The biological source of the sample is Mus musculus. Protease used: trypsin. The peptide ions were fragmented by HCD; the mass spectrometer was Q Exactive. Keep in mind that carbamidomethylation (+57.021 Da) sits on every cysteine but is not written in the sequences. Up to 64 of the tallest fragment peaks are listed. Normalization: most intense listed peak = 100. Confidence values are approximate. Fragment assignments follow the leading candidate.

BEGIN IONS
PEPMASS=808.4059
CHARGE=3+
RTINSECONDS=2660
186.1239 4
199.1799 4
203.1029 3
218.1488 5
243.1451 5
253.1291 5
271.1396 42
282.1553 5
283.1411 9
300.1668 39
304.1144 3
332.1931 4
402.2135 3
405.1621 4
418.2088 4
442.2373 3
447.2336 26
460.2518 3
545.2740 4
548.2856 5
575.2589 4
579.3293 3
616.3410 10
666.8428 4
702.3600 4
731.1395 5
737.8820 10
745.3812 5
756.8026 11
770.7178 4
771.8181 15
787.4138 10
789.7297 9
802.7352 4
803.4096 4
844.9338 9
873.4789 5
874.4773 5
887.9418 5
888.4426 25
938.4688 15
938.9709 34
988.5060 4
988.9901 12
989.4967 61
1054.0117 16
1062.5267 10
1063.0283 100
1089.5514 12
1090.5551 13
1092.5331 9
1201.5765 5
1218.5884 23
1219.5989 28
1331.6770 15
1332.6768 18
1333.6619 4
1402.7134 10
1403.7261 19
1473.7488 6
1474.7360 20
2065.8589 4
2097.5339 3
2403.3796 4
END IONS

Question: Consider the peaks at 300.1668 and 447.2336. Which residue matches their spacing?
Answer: The gap comes to 147.0668. The residue that fits is phenylalanine (F), residue mass 147.0684.

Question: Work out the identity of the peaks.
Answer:
218.1488 y2
282.1553 b2-H2O
283.1411 b2-NH3
300.1668 b2
304.1144 int. TSD
332.1931 y3
405.1621 int. TTSD
442.2373 y4-H2O
447.2336 b3
460.2518 y4
545.2740 y10^2
548.2856 b4
616.3410 y6
745.3812 y7
802.7352 p-NH3^3
873.4789 y8
874.4773 y8 isotope
887.9418 y17^2
938.4688 y18^2
988.5060 y9
988.9901 y19^2
1054.0117 y20-NH3^2
1062.5267 y20^2
1089.5514 y10
1090.5551 y10 isotope
1092.5331 b10
1201.5765 y11-NH3
1218.5884 y11
1219.5989 y11 isotope
1331.6770 y12
1332.6768 y12 isotope
1402.7134 y13
1473.7488 y14

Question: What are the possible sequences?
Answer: GK[GG]FTTSDVAAIETDKEGVQNAK (0.99)

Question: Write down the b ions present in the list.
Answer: b2, b3, b4 and b10.

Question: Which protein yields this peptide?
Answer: Hexokinase-1 (Hk1, P17710), residues 388 to 409.